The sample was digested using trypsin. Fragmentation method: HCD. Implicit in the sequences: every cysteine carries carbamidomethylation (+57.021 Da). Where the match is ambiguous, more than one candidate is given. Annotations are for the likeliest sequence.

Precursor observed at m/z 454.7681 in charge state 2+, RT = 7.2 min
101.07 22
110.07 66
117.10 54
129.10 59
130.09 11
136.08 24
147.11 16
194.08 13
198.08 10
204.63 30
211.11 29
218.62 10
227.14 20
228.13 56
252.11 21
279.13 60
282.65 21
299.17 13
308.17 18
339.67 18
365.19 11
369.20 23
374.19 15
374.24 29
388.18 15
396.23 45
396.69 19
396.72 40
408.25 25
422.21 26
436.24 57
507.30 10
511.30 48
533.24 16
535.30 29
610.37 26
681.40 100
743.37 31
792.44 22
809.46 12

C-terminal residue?
Lysine, K.

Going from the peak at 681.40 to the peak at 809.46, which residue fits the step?
With a residue mass of 128.06, glutamine (Q) matches the gap of 128.06.

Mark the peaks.
mz,ion
147.11,y1 +K
374.24,y3 +NL
511.30,y4 +H
610.37,y5 +V
681.40,y6 +A
809.46,y7 +Q
228.13,b2 +VQ
299.17,b3 +A
535.30,b5 +VH
129.10,y1-H2O
130.09,y1-NH3
792.44,y7-NH3
396.72,y7-NH3++
211.11,b2-NH3
507.30,a5
252.11,int(HN)
308.17,int(AVH)
365.19,int(HNL)
422.21,int(AVHN)
101.07,imm Q
110.07,imm H

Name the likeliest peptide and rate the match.
VQAVHNLK, very strong

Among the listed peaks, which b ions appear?
b2, b3 and b5.

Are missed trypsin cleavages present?
No.

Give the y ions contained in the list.
y1, y3, y4, y5, y6 and y7.